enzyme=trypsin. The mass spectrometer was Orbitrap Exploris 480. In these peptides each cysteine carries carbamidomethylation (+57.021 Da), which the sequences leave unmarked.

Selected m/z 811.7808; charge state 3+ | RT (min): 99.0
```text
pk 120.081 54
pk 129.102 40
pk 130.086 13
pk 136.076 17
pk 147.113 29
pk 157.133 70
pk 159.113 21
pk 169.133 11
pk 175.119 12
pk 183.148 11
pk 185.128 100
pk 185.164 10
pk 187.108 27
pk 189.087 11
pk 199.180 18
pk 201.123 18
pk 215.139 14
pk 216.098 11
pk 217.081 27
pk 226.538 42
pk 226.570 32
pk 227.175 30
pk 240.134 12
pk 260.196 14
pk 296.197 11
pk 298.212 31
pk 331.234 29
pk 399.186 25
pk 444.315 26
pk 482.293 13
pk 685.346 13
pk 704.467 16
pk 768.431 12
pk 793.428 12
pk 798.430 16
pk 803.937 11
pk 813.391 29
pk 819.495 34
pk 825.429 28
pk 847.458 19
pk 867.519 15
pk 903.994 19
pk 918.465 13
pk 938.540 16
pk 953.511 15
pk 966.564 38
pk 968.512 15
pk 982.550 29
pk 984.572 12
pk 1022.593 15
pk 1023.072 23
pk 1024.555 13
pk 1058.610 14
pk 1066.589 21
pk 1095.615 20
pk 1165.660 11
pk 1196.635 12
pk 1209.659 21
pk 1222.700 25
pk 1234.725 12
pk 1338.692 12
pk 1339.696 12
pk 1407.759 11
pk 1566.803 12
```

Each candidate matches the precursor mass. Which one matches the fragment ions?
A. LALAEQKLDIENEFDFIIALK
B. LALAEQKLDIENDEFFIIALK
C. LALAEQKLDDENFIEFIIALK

Answer: A, LALAEQKLDIENEFDFIIALK. The counts of b and y ions that match are 16 for A, 14 for B and 11 for C.

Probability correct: 99%
Assignments: 120.081 = imm F, 129.102 = y1-H2O, 130.086 = y1-NH3, 147.113 = y1, 157.133 = a2, 185.128 = b2, 199.180 = II-CO internal, 227.175 = II internal, 260.196 = y2, 298.212 = b3, 331.234 = y3, 444.315 = y4, 704.467 = y6, 819.495 = y7, 867.519 = b8, 966.564 = y8, 968.512 = y16++, 982.550 = b9, 1095.615 = y9, 1209.659 = y10, 1338.692 = y11, 1339.696 = y11 M+1, 1566.803 = y13